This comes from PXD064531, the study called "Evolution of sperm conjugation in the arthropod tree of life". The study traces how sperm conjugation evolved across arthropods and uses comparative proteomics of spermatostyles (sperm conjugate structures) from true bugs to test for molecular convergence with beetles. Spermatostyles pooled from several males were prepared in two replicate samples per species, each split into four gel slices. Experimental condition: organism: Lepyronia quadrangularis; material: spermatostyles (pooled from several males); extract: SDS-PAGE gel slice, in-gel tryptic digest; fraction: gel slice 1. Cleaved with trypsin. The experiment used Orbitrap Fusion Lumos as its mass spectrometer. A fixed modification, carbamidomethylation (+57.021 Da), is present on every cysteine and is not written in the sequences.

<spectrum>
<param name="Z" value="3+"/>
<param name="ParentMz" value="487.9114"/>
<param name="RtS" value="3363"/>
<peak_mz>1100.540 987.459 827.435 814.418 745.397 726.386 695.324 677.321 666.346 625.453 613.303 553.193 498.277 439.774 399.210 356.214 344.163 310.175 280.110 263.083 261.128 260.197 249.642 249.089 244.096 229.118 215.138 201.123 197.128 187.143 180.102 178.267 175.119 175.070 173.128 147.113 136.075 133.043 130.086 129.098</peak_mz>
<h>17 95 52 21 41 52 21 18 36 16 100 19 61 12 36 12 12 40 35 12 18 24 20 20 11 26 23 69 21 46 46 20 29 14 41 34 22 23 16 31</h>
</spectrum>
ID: IM[Oxidation]TICTIDVHSR
Confidence in the match: confident
Alternatives: none
Modified residues: oxidation on M2; Chemical formula: C60H104N18O20S2; Monoisotopic mass: 1460.7116 Da; Precursor error: +0.5 ppm; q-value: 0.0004; Protein: Uncharacterized protein (g.22145, A0A1B6GCI3); Position in protein: 1956-1967; Neutral mass: 1460.712 Da; Stretches of unproven order: I1-M2, H10-S11
Peaks accounted for: {"133.043": "imm C(cam)", "175.119": "y1", "197.128": "b2-CH4SO", "249.642": "y4 2+", "261.128": "b2", "344.163": "b3-H2O", "399.210": "y3", "498.277": "y4", "613.303": "y5", "726.386": "y6", "827.435": "y7", "987.459": "y8", "1100.540": "y9"}